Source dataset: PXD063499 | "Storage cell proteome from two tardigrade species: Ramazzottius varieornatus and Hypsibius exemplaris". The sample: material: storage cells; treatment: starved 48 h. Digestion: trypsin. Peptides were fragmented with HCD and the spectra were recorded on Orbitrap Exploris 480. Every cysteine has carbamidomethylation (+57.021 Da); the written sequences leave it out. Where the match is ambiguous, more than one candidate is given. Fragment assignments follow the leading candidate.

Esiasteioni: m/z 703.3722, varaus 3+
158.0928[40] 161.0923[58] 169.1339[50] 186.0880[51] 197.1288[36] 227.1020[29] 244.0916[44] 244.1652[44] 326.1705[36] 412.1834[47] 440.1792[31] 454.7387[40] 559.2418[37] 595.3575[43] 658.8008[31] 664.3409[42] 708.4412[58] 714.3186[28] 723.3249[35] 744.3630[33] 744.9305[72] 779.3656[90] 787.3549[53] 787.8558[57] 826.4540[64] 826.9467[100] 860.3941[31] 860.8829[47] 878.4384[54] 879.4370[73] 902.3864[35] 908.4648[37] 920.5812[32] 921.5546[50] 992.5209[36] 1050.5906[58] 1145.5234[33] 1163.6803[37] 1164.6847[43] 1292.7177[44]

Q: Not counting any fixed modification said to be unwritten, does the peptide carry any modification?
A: No, none to report.

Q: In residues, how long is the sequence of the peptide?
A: 19 residues in total.

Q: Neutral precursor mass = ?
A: Using (m/z − 1.00728) × 3, the mass is 2107.095 Da.

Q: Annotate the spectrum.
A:
  244.1652 y2
  595.3575 y5
  708.4412 y6
  921.5546 y8
  1050.5906 y9
  1163.6803 y10
  1292.7177 y11
  744.9305 y13^2
  826.4540 y14^2
  244.0916 b3
  440.1792 b5-NH3
  326.1705 internal-PVE
  1164.6847 y10+i

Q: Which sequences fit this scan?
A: GGENVYPVEIENVLLTHPK
Probability correct: 0.99